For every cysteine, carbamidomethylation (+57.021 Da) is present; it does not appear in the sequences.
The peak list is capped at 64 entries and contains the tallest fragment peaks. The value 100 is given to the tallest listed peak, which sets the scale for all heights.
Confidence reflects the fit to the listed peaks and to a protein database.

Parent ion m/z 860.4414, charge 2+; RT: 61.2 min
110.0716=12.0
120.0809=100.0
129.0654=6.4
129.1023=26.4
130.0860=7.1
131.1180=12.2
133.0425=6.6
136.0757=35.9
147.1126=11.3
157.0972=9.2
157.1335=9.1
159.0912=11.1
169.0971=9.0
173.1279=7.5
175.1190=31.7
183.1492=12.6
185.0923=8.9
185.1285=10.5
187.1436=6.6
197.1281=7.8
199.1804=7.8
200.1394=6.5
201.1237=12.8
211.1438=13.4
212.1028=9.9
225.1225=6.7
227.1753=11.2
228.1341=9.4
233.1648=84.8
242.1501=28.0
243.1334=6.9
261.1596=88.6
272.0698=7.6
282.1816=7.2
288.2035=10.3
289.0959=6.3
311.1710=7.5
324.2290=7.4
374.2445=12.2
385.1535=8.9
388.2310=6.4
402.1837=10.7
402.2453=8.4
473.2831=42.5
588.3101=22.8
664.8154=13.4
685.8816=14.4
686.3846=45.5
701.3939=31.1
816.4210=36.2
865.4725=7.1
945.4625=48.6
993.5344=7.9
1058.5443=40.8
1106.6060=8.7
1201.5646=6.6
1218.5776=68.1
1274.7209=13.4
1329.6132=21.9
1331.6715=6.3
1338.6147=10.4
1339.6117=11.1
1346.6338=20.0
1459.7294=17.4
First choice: FLLQCLEDLDANLR, 0.99
Modifications: only the fixed ones | Formula: C75H122N20O24S | Share of listed intensity explained: 66% | Protein's organism: Homo sapiens | Observed mass: 1718.868 Da | Order taken from the database: F1-L2
Annotated peaks:
120.08 Imm-F
261.16 b2
233.16 a2
1218.58 y10
945.46 y8
473.28 y4
1058.54 y9
816.42 y7
175.12 y1
701.39 y6
242.15 LQ internal
588.31 y5
1329.61 y11-NH3
1346.63 y11
1459.73 y12
664.82 y11-H2O²⁺
374.24 b3
227.18 LL internal
402.18 LQC internal
288.20 y2
228.13 NL internal
402.25 y3
199.18 LL-CO internal
243.13 LE internal
225.12 LE-H2O internal
133.04 Imm-C(cam)
200.14 NL-CO internal
289.10 QC internal

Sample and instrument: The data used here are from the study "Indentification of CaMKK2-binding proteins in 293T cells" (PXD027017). The analysed material came from Homo sapiens. Recorded for this sample: strain: HEK293T; material: cells; genotype: overexpression of Flag-CaMKK2; treatment: pull-down with bait Flag-CaMKK2; extract: anti-Flag immunoprecipitate. Protease for the digest: trypsin. Instrument used: Q Exactive. Fragmentation used: HCD.